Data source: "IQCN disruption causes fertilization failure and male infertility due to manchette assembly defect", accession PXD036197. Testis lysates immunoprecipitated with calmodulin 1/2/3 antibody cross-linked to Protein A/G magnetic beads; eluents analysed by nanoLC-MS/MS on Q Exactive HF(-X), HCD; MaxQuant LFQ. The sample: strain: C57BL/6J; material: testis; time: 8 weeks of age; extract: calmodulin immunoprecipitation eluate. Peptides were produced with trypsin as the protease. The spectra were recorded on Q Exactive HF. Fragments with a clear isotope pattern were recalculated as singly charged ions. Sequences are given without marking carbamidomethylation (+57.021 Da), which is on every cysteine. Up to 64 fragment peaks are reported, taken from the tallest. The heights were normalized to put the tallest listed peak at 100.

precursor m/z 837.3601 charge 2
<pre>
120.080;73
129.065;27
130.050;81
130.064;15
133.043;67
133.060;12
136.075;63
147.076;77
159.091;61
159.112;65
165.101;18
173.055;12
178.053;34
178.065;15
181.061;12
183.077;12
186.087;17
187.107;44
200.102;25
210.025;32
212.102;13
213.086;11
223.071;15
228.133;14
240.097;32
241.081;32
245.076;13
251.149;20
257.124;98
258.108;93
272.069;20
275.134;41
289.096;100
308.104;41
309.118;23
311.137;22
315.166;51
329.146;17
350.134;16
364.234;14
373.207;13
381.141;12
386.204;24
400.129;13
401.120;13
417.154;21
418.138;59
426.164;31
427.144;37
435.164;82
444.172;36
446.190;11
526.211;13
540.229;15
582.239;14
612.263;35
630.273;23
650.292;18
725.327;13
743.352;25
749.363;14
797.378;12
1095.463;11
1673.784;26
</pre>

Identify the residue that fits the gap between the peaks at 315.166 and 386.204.
Gap 71.038: alanine (A), residue mass 71.037.

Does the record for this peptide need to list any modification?
No modification to report.

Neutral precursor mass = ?
1672.706 Da, obtained as 2 × (m/z − 1.00728).

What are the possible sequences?
SVQAEDLADYFCQQ (secure, 99%)

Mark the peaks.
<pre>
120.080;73 F immonium
129.065;27 y1-H2O
130.050;81 y1-NH3
130.064;15 none
133.043;67 C(cam) immonium
133.060;12 none
136.075;63 Y immonium
147.076;77 y1
159.091;61 none
159.112;65 a2
165.101;18 none
173.055;12 none
178.053;34 none
178.065;15 none
181.061;12 none
183.077;12 none
186.087;17 none
187.107;44 b2
200.102;25 int QA
210.025;32 none
212.102;13 none
213.086;11 none
223.071;15 none
228.133;14 int VQ
240.097;32 none
241.081;32 none
245.076;13 int ED
251.149;20 none
257.124;98 y2-H2O
258.108;93 y2-NH3
272.069;20 none
275.134;41 y2
289.096;100 int CQ
308.104;41 int FC
309.118;23 none
311.137;22 int YF
315.166;51 b3
329.146;17 int QAE
350.134;16 int ADY
364.234;14 none
373.207;13 none
381.141;12 none
386.204;24 b4
400.129;13 none
401.120;13 none
417.154;21 y3-H2O
418.138;59 y3-NH3
426.164;31 int DYF
427.144;37 none
435.164;82 y3
444.172;36 int QAED
446.190;11 none
526.211;13 none
540.229;15 none
582.239;14 y4
612.263;35 b6-H2O
630.273;23 b6
650.292;18 none
725.327;13 none
743.352;25 b7
749.363;14 none
797.378;12 none
1095.463;11 none
1673.784;26 none
</pre>

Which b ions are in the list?
b2, b3, b4, b6 and b7.

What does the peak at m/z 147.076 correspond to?
m/z 147.076 is due to y1, that is, the last residue (Q), charge 1+.